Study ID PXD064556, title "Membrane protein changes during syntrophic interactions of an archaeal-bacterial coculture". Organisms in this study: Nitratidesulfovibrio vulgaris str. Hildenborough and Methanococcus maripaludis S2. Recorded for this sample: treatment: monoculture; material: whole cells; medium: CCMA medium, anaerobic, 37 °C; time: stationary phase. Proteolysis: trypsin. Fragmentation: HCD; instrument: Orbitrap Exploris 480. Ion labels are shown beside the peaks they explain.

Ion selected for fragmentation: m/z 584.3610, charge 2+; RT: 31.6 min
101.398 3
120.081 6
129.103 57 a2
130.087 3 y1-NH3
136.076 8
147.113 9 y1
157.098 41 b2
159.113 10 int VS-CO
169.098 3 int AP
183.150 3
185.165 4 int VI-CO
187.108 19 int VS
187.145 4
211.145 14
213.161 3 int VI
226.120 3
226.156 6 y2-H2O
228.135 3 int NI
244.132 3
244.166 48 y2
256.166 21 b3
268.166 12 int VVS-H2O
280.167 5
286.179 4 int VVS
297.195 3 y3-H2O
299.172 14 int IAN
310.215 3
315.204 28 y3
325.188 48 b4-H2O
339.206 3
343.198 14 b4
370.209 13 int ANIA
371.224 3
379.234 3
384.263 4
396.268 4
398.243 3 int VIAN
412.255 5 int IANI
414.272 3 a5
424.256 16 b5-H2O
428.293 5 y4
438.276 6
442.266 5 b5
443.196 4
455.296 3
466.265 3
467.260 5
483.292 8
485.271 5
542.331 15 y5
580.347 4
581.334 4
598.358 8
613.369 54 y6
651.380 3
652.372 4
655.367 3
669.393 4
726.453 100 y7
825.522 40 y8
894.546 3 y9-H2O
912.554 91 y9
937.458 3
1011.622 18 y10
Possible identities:
- GVVSVIANIAPK: confident
Mods: none; Monoisotopic mass: 1166.7023 Da; Mass error: +4.4 ppm; Explained intensity: 84%; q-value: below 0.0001; From protein: 4-hydroxy-tetrahydrodipicolinate synthase (dapA, Q6LZP8); Protein positions: 198-209; Organism: Methanococcus maripaludis; Residues the ladder does not order: G1-V2